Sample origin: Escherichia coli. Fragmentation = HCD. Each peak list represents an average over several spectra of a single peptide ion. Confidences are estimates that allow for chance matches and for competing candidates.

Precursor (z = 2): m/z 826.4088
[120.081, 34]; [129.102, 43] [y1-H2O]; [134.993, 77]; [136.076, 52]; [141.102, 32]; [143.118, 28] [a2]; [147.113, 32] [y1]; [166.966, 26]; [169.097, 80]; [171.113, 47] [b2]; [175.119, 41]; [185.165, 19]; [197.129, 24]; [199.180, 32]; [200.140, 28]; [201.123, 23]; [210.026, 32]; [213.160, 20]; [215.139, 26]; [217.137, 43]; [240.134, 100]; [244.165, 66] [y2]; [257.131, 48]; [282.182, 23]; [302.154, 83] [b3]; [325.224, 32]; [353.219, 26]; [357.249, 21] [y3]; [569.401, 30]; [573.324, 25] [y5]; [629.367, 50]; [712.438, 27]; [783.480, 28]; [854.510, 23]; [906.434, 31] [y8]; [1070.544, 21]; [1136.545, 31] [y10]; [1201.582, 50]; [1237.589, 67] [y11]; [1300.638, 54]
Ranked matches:
- GLMITTECMVTDLPK	99%
Calculated monoisotopic mass: 1650.8031 Da
Matched intensity: 30%
Bonds covered: 9 of 14
Source protein: Chaperonin GroEL (groEL, P0A6F5)
Protein positions: 512-526